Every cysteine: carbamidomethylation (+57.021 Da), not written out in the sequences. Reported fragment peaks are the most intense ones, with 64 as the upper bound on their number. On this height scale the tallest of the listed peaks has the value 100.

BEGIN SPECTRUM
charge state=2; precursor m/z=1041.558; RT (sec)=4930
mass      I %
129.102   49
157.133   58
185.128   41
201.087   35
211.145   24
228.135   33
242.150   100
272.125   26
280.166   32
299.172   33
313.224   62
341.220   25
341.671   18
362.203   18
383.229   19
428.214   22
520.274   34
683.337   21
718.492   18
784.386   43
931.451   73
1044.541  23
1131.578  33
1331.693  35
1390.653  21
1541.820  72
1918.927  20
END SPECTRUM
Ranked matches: {"AIGVAEPLSISIFTYGTSQK": "near certain, 99%"}
Mods: none; Formula: C95H152N22O30; Calculated mass: 2081.1045 Da; Matched intensity: 79%; Bonds covered: 12 of 19; Protein match: S-adenosylmethionine synthase isoform type-1 (MAT1A, Q00266); Protein positions: 321-340; Observed mass: 2081.101 Da; Order not fixed by the main ion series: A1-I2, A5-E6, P7-L8, S9-I10, G16-T17, S18-K20
Labelled peaks:
m/z 129.102: y1-H2O
m/z 157.133: a2
m/z 185.128: b2
m/z 201.087: int(AE)
m/z 211.145: int(PL)
m/z 228.135: int(GVA)
m/z 242.150: b3
m/z 313.224: a4
m/z 341.220: b4
m/z 362.203: y3
m/z 520.274: y5
m/z 683.337: y6
m/z 784.386: y7
m/z 931.451: y8
m/z 1044.541: y9
m/z 1131.578: y10
m/z 1331.693: y12
m/z 1541.820: y14

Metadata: Species of origin: Homo sapiens. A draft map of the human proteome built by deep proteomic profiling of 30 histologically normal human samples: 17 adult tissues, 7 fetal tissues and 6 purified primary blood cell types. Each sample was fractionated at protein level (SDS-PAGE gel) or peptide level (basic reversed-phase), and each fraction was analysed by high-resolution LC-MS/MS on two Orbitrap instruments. Recorded for this sample: clinical group: histologically normal; time: adult; material: liver; extract: basic reversed-phase peptide fractionation; method: basic reversed-phase fractionation, LTQ Orbitrap Elite; fraction: 07. Frag. method: HCD.